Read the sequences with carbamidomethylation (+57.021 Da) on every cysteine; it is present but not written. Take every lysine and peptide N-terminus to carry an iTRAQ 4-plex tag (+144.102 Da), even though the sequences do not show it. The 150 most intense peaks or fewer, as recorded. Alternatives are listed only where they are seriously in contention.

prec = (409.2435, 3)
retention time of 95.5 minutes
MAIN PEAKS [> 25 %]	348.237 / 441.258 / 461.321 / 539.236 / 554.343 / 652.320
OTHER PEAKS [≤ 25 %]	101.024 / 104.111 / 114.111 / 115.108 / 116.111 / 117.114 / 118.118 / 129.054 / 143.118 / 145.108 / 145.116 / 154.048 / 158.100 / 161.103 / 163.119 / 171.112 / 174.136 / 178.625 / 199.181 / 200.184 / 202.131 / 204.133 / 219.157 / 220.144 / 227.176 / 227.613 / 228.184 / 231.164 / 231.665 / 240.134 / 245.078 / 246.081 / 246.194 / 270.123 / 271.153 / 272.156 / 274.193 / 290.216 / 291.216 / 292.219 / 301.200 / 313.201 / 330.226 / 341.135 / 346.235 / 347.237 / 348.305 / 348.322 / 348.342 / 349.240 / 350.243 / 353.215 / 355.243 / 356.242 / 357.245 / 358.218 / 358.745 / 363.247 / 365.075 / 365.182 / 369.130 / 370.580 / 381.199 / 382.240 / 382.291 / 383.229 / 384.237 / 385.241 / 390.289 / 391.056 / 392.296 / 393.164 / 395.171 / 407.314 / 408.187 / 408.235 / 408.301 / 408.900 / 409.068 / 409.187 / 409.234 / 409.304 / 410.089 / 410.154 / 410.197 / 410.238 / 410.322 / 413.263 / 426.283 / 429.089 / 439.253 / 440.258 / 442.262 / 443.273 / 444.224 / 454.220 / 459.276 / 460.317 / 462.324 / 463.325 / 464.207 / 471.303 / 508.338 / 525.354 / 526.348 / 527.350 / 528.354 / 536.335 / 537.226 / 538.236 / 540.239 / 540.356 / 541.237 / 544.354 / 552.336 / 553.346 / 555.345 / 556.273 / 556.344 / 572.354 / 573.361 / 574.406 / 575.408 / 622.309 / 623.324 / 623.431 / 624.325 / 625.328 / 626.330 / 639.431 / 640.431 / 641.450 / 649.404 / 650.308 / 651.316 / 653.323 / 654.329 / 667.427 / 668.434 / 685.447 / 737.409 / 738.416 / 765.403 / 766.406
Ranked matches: {"GS[Phospho]IGLLLGK": 0.99}
Mods: phosphorylation on S2 | Elemental formula: C47[13C]6H97N12[15N]2O16P | Precursor mass error: +0.0 ppm | Matched intensity: 78% | Backbone bonds with an ion: 7 of 8 | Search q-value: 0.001 | Taxon: Homo sapiens | Precursor neutral mass: 1224.709 Da | Order not shown by the fragments: I3-G4
Labelled peaks: reporter ion = 114.111 | reporter ion = 115.108 | reporter ion = 116.111 | reporter ion = 117.114 | reporter ion M+1 = 118.118 | IG-28 internal = 143.118 | intact tag = 145.108 | IG internal = 171.112 | a1 = 174.136 | LL-28 internal = 199.181 | LL-28 internal M+1 = 200.184 | b1 = 202.131 | LL internal = 227.176 | y3^2 = 231.164 | y3^2 M+1 = 231.665 | b2-98 = 271.153 | b2-98 M+1 = 272.156 | y1 = 291.216 | y1 M+1 = 292.219 | y2-18 = 330.226 | a2 = 341.135 | y2 = 348.237 | b2 = 369.130 | b3-98 = 384.237 | b3-98 M+1 = 385.241 | b4-98 = 441.258 | b4-98 M+1 = 442.262 | b4-98 M+2 = 443.273 | a3 = 454.220 | y3 = 461.321 | y3 M+1 = 462.324 | y3 M+2 = 463.325 | b3-18 = 464.207 | b4 = 539.236 | b4 M+1 = 540.239 | b4 M+2 = 541.237 | b5-98 = 554.343 | b5-98 M+1 = 555.345 | b5-98 M+2 = 556.344 | y4 = 574.406 | y4 M+1 = 575.408 | a5 = 624.325 | a5 M+1 = 625.328 | a5 M+2 = 626.330 | b5 = 652.320 | b5 M+1 = 653.323 | b5 M+2 = 654.329 | b6-98 = 667.427 | b6-98 M+1 = 668.434 | a6 = 737.409 | a6 M+1 = 738.416 | b6 = 765.403 | b6 M+1 = 766.406

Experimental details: Material from Homo sapiens was analysed. IMAC phosphopeptide enrichment, iTRAQ labelling (metastatic 116/117, parent 114/115), SCX fractionation, reversed-phase LC-MS/MS on LTQ Orbitrap Velos with HCD or CID fragmentation. Conditions of this sample: strain: HCT116; material: cells; extract: IMAC phosphopeptide enrichment; itraq mix: metastatic clone (116, 117) and non-metastatic parent clone (114, 115). Digest: trypsin. Data were collected on LTQ Orbitrap Velos.